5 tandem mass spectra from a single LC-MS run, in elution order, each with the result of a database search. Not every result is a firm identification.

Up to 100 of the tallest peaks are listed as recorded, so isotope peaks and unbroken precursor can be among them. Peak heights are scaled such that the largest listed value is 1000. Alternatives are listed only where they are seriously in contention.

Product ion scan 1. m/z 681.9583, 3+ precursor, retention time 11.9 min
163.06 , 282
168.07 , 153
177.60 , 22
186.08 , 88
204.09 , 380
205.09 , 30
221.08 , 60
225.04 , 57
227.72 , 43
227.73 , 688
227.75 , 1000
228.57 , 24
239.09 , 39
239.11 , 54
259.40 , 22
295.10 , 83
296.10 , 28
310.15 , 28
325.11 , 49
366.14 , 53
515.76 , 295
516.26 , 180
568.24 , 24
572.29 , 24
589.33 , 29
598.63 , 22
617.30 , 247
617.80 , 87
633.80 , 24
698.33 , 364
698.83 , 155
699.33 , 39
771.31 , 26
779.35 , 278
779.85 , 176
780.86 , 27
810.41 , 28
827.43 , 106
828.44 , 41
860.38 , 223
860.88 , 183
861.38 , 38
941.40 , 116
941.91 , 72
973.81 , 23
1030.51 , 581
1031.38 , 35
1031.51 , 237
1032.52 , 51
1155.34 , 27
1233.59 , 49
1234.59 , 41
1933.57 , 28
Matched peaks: 1030.51 -> Y1 | 204.09 -> ox HexNAc | 698.33 -> Y3^2 | 515.76 -> Y1^2 | 779.35 -> Y4^2 | 617.30 -> Y2^2 | 1031.51 -> Y1 13C | 860.38 -> Y5^2 | 860.88 -> Y5^2 13C | 516.26 -> Y1^2 13C | 779.85 -> Y4^2 13C | 698.83 -> Y3^2 13C | 168.07 -> ox HexNAc-2H2O | 827.43 -> Y0 | 186.08 -> ox HexNAc-H2O | 617.80 -> Y2^2 13C | 239.11 -> b2 | 366.14 -> ox HexHexNAc | 1032.52 -> Y1 13C2 | 1233.59 -> Y2 | 828.44 -> Y0 13C | 1234.59 -> Y2 13C | 699.33 -> Y3^2 13C2 | 861.38 -> Y5^2 13C2 | 205.09 -> ox HexNAc 13C | 589.33 -> y6 | 310.15 -> b3 | 568.24 -> b6
Leading candidate: THAN(HexNAc2Hex5)GSIK
Posterior probability: 90%
Calculated monoisotopic mass: 2042.8526 Da

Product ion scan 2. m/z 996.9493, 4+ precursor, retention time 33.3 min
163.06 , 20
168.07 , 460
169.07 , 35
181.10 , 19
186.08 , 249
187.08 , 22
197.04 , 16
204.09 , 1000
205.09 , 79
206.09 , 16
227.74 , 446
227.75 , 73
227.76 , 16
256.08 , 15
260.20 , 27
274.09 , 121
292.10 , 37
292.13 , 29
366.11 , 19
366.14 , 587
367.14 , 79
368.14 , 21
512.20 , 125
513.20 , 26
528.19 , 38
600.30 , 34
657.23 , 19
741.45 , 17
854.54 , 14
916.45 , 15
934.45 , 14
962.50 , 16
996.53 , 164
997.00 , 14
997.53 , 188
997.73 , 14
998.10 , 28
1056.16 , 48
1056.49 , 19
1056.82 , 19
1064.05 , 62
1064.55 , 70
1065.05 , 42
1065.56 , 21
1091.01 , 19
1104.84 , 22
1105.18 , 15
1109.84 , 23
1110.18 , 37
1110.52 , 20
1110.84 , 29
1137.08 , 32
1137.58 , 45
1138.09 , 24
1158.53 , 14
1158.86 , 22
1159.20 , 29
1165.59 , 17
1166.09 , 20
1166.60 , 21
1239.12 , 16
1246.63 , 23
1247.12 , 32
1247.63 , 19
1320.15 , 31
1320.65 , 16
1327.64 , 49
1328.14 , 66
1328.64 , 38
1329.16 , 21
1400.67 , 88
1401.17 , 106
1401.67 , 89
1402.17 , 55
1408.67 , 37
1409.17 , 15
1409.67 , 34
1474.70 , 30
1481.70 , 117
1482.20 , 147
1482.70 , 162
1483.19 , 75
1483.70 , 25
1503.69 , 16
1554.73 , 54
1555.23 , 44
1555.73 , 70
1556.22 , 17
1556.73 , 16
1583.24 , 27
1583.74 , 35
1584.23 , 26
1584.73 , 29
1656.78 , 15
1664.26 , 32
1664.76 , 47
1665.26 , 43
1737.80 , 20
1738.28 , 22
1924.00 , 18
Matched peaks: 204.09 -> ox HexNAc | 366.14 -> ox HexHexNAc | 168.07 -> ox HexNAc-2H2O | 186.08 -> ox HexNAc-H2O | 512.20 -> ox HexHexNAcFuc | 274.09 -> ox NeuAc-H2O | 205.09 -> ox HexNAc 13C | 367.14 -> ox HexHexNAc 13C | 1064.55 -> Y1^2 13C | 1328.14 -> Y4^2 13C | 1064.05 -> Y1^2 | 1327.64 -> Y4^2 | 1137.58 -> Y1+Fuc^2 13C | 1065.05 -> Y1^2 13C2 | 1328.64 -> Y4^2 13C2 | 528.19 -> ox Hex2HexNAc | 292.10 -> ox NeuAc | 1408.67 -> Y5^2 | 169.07 -> ox HexNAc-2H2O 13C | 1409.67 -> Y5^2 13C2 | 1137.08 -> Y1+Fuc^2 | 1247.12 -> Y3^2 13C | 292.13 -> b2 | 260.20 -> y2 | 513.20 -> ox HexHexNAcFuc 13C | 1138.09 -> Y1+Fuc^2 13C2 | 1246.63 -> Y3^2 | 187.08 -> ox HexNAc-H2O 13C | 1329.16 -> Y4^2 13C3 | 368.14 -> ox HexHexNAc 13C2 | 1065.56 -> Y1^2 13C3 | 1166.60 -> Y2^2 13C2 | 1166.09 -> Y2^2 13C | 657.23 -> ox HexHexNAcNeuAc | 1247.63 -> Y3^2 13C2 | 1924.00 -> Y0 | 741.45 -> y7 | 1165.59 -> Y2^2 | 962.50 -> Y0^2 | 206.09 -> ox HexNAc 13C2 | 1409.17 -> Y5^2 13C | 854.54 -> y8
Leading candidate: YQPIN(HexNAc4Hex5Fuc1NeuAc1)STHELGPLVDLK picked at isotope +1
Posterior probability: 90%
Calculated monoisotopic mass: 3982.7451 Da

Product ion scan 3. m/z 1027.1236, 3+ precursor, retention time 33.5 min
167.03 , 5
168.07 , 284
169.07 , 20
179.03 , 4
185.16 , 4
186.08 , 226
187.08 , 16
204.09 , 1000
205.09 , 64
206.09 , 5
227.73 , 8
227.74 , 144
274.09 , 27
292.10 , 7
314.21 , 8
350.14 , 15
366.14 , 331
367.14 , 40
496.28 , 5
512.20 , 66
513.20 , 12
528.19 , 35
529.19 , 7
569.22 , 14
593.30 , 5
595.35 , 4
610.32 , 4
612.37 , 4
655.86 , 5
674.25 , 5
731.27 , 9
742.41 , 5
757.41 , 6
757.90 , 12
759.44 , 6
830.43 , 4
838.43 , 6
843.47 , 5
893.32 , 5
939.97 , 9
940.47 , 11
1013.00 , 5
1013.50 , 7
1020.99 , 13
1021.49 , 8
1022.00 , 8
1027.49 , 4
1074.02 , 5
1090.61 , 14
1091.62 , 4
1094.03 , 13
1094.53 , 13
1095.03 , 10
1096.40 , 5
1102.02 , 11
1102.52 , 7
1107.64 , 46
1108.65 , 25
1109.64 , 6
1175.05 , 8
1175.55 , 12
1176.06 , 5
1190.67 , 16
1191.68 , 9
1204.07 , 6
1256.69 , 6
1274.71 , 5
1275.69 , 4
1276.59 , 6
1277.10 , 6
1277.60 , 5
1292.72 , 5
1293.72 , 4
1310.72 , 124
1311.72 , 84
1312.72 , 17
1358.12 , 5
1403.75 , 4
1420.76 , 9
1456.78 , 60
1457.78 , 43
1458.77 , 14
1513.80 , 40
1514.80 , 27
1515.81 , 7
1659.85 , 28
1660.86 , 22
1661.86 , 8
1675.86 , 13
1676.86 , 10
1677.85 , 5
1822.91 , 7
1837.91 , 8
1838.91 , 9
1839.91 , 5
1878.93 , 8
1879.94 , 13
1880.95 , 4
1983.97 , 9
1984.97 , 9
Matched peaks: none
Leading candidate: unidentified

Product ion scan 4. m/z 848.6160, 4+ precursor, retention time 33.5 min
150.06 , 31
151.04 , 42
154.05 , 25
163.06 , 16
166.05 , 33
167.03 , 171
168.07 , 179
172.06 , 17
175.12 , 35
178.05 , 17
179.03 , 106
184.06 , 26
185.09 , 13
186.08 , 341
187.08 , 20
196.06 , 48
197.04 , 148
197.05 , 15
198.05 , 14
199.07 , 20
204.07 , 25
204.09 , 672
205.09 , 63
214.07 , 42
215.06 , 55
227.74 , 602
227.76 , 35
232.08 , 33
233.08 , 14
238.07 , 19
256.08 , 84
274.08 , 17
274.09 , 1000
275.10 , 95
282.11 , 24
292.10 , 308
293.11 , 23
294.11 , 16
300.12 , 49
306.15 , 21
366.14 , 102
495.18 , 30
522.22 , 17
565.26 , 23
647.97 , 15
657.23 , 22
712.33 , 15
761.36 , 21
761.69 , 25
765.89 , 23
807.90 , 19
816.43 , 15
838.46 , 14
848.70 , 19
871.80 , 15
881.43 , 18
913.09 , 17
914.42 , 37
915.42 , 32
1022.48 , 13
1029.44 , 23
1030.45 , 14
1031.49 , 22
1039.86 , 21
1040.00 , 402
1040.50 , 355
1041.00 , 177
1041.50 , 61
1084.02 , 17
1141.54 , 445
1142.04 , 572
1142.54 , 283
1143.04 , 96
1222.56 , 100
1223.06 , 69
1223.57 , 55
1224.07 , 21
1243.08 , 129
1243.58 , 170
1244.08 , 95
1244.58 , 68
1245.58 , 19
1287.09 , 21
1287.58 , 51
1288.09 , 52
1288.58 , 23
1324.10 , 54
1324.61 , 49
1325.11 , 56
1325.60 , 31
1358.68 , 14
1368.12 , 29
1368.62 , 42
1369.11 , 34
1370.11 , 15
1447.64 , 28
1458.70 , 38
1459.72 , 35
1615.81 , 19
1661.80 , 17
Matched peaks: 274.09 -> ox NeuAc-H2O | 204.09 -> ox HexNAc | 1142.04 -> Y1^2 13C | 1141.54 -> Y1^2 | 1040.00 -> Y0^2 | 1040.50 -> Y0^2 13C | 186.08 -> ox HexNAc-H2O | 292.10 -> ox NeuAc | 1142.54 -> Y1^2 13C2 | 168.07 -> ox HexNAc-2H2O | 1041.00 -> Y0^2 13C2 | 366.14 -> ox HexHexNAc | 1143.04 -> Y1^2 13C3 | 275.10 -> ox NeuAc-H2O 13C | 205.09 -> ox HexNAc 13C | 1041.50 -> Y0^2 13C3 | 300.12 -> b3-H2O | 1458.70 -> y13 | 914.42 -> y8 | 175.12 -> y1 | 915.42 -> y8 13C | 761.69 -> Y1^3 13C | 565.26 -> y5 | 1029.44 -> y9 | 293.11 -> ox NeuAc 13C | 657.23 -> ox HexHexNAcNeuAc | 761.36 -> Y1^3 | 306.15 -> internal-TFG | 199.07 -> b2-H2O | 187.08 -> ox HexNAc-H2O 13C | 807.90 -> y15^2 | 881.43 -> y16^2 | 522.22 -> b5 | 712.33 -> y6 | 1030.45 -> y9 13C
Leading candidate: DTTFGVTLSKDTTFSSTDR with O-linked sugar of composition HexNAc2Hex2NeuAc2 (+1312.455 Da); the site is not settled
Posterior probability: 90%

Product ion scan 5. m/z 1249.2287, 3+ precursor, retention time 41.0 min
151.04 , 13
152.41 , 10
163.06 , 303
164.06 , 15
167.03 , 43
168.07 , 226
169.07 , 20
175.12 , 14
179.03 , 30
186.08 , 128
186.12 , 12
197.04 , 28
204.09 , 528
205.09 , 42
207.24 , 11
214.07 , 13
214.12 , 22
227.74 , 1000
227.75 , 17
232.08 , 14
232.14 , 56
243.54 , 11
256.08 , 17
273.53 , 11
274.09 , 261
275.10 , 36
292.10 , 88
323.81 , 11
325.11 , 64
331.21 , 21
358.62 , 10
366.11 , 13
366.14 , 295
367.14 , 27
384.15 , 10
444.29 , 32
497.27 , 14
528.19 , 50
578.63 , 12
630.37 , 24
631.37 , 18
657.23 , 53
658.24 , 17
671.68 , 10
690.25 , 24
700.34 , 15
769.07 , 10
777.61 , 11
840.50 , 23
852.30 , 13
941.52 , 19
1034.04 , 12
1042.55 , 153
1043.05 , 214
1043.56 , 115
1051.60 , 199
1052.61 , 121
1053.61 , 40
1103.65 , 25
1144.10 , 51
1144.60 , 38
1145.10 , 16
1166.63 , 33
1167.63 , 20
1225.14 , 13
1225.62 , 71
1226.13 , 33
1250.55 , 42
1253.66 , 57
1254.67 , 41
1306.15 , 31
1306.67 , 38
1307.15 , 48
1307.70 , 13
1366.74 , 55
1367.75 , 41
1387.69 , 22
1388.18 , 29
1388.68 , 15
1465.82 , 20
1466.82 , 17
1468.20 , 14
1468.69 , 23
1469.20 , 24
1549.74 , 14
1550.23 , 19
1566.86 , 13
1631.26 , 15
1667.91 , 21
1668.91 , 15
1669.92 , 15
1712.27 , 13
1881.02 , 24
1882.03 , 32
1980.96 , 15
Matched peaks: 204.09 -> ox HexNAc | 366.14 -> ox HexHexNAc | 168.07 -> ox HexNAc-2H2O | 1043.05 -> Y1^2 13C | 1051.60 -> y9 | 1042.55 -> Y1^2 | 186.08 -> ox HexNAc-H2O | 1052.61 -> y9 13C | 1043.56 -> Y1^2 13C2 | 1253.66 -> y11 | 232.14 -> y2 | 1366.74 -> y12 | 1144.10 -> Y2^2 | 528.19 -> ox Hex2HexNAc | 205.09 -> ox HexNAc 13C | 1367.75 -> y12 13C | 1254.67 -> y11 13C | 1053.61 -> y9 13C2 | 1144.60 -> Y2^2 13C | 1166.63 -> y10 | 444.29 -> y4 | 1882.03 -> Y0 13C | 1306.15 -> Y4^2 | 367.14 -> ox HexHexNAc 13C | 630.37 -> y5 | 1881.02 -> Y0 | 840.50 -> y7 | 214.12 -> b2 | 1667.91 -> y15 | 331.21 -> y3 | 1465.82 -> y13 | 1167.63 -> y10 13C | 169.07 -> ox HexNAc-2H2O 13C | 631.37 -> y5 13C | 1466.82 -> y13 13C | 1145.10 -> Y2^2 13C2 | 1668.91 -> y15 13C | 1669.92 -> y15 13C2 | 175.12 -> y1 | 497.27 -> b5-H2O | 1566.86 -> y14 | 186.12 -> a2
Leading candidate: NVTTVLSDPNPIWLVGR, glycosylated (about 1865 Da of glycan, composition uncertain)
Posterior probability: 90%

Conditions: The enzyme used for digestion was trypsin. Spectra were acquired by HCD fragmentation.